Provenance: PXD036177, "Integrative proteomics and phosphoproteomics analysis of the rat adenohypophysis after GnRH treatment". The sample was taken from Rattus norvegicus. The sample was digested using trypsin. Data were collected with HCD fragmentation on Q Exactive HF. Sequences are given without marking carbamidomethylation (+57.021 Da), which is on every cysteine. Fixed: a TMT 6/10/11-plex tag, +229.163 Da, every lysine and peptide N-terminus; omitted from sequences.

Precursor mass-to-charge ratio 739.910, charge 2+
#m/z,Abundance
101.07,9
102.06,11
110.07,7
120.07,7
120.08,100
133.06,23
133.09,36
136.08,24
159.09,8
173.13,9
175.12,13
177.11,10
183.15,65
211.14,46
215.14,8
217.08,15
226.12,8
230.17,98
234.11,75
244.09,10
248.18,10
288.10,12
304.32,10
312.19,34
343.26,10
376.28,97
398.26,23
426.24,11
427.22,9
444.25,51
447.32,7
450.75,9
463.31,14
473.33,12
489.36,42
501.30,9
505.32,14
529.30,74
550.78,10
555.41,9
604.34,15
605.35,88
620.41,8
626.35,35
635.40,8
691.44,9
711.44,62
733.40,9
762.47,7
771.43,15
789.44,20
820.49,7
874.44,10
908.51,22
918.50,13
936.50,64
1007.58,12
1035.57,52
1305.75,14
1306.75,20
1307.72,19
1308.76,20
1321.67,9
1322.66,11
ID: FLDPSFVPITN [0.99]
PTMs: only the fixed ones
Chemical formula: C68[13C]4H108N13[15N]O19
Calculated monoisotopic mass: 1477.8020 Da
Explained intensity: 44%
Backbone bonds with an ion: 6 of 10
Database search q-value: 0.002
From protein: ST8 alpha-N-acetyl-neuraminide alpha-2,8-sialyltransferase 3 (St8sia3, G3V8D0)
Species: Rattus norvegicus
Neutral mass: 1477.805 Da
Residues whose order the peaks leave open: F1-D3, P4-S5, P8-I9
Fragment ions: y1 = 133.06 | y2 = 234.11 | y4 = 444.25 | b3 = 605.35 | b5 = 789.44 | b6 = 936.50 | b7 = 1035.57 | y2-NH3 = 217.08 | y4-H2O = 426.24 | y4-NH3 = 427.22 | b5-H2O = 771.43 | b6-H2O = 918.50 | a6 = 908.51 | a7 = 1007.58 | internal-PIT = 312.19 | Imm-F = 120.08 | cleaved tag = 230.17